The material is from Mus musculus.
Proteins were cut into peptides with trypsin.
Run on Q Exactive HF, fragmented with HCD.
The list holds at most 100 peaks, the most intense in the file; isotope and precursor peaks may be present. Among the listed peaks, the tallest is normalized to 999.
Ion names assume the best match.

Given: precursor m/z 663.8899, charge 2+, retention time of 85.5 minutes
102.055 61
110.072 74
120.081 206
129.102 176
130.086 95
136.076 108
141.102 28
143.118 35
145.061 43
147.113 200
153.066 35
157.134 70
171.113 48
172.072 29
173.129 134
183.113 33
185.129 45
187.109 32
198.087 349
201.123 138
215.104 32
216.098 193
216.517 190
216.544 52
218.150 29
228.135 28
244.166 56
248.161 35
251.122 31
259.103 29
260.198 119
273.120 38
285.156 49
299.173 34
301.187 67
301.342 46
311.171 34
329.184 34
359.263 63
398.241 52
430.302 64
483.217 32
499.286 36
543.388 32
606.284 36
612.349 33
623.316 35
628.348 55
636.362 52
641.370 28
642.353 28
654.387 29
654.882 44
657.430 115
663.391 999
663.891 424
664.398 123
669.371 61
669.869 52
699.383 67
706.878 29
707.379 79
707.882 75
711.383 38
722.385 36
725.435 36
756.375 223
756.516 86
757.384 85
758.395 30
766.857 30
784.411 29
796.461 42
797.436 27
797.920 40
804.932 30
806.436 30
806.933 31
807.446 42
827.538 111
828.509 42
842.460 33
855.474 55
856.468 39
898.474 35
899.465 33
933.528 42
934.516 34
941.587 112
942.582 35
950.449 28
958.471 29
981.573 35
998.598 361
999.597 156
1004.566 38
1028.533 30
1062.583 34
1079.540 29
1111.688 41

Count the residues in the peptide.
14 residues long.

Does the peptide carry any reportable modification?
No.

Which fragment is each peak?
147.113 y1, 260.198 y2, 359.263 y3, 430.302 y4, 543.388 y5, 657.430 y6, 827.538 y8, 941.587 y9, 998.598 y10, 1111.688 y11, 145.061 b2, 216.098 b3, 329.184 b4, 129.102 y1-18, 130.086 y1-17, 981.573 y10-17, 198.087 b3-18, 311.171 b4-18, 483.217 b6-17, 301.187 a4, 654.882 precursor-18^2, 663.891 precursor^2, 285.156 int LGN, 299.173 int NLA, 398.241 int AVNL, 664.398 precursor^2 13C, 942.582 y9 13C, 999.597 y10 13C

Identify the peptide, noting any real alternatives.
GSALGNAVNLAVLK [very high, 99%]

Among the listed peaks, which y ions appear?
y1, y2, y3, y4, y5, y6, y8, y9, y10 and y11.

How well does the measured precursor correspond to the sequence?
The expected m/z is 663.8906, making the error -1.1 ppm.

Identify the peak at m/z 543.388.
The signal at m/z 543.388 is annotated y5: the last 5 residues (LAVLK), charge 1+.